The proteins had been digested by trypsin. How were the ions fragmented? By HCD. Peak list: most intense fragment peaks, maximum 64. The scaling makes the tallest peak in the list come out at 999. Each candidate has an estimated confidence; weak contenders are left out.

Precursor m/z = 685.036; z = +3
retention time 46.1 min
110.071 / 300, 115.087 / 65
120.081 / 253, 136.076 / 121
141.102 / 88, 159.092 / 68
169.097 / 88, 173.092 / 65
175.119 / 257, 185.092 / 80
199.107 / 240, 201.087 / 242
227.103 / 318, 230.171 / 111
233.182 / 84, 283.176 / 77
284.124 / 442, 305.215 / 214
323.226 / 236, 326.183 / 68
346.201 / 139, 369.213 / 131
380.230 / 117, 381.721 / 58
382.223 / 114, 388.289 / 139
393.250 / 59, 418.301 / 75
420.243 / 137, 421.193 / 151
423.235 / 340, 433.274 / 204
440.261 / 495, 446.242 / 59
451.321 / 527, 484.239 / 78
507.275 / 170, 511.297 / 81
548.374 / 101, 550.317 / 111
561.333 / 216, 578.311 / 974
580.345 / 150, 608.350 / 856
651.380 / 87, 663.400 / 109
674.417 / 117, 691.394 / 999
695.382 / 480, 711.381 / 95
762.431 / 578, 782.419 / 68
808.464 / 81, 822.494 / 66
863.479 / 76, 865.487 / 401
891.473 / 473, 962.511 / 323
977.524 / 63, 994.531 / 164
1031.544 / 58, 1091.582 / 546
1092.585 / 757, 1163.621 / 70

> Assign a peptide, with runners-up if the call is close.
[TMTpro]-DSALAEAPEGLSPAPPAR, 99%

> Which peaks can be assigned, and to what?
int(AP-CO) 141.102; int(AP) 169.097; int(AE-CO) 173.092; y1 175.119; int(SP) 185.092; int(PE-CO) 199.107; int(AE) 201.087; int(PE) 227.103; int(PEG) 284.124; tag ion 305.215; y3-NH3 326.183; int(LSPA) 369.213; b1 420.243; y4-NH3 423.235; y4 440.261; int(PEGLS) 484.239; b2 507.275; y5 511.297; a3 550.317; b3 578.311; y6 608.350; a4 663.400; b4 691.394; y7 695.382; b5 762.431; y8 808.464; a6 863.479; y9 865.487; b6 891.473; b7 962.511; y10 994.531; y11 1091.582

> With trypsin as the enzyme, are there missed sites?
The peptide contains none.

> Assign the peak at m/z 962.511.
For m/z 962.511, the assignment is b7: the first 7 residues (DSALAEA), charge 1+.